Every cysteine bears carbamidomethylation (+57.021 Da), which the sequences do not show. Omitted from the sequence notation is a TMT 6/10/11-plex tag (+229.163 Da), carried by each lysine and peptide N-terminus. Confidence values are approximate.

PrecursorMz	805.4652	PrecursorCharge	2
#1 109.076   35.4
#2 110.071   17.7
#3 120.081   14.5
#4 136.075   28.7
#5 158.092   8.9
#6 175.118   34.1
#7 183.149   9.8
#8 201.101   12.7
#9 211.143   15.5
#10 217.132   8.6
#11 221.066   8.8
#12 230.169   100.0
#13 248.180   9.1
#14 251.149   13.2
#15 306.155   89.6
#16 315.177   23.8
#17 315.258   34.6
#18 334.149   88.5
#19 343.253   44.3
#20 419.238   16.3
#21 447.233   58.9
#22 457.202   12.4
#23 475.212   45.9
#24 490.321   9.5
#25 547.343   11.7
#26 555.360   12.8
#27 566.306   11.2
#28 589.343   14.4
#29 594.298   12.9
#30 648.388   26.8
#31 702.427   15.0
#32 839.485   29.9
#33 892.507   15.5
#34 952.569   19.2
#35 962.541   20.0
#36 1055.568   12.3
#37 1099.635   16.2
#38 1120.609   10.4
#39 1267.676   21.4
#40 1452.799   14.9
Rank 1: LFGTPFYPLIGR, 99%
Calculated mass: 1608.9231 Da | Error: -4.5 ppm | Intensity explained: 40% | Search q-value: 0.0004 | From protein: Terminal uridylyltransferase 4 (Tut4, B2RX14) | Protein positions: 1278-1289 | Species: Mus musculus
Assigned peaks:
mz,ion
230.169,tag ion
343.253,b1
315.258,a1
175.118,y1
136.075,immonium Y
648.388,b4
1267.676,y11
962.541,y8
892.507,b6
120.081,immonium F
555.360,y5
1055.568,b7
547.343,b3
1120.609,y10
490.321,b2
158.092,y1-NH3

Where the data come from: Species sampled: Mus musculus. Digest: trypsin. Acquisition: HCD on Q Exactive Plus.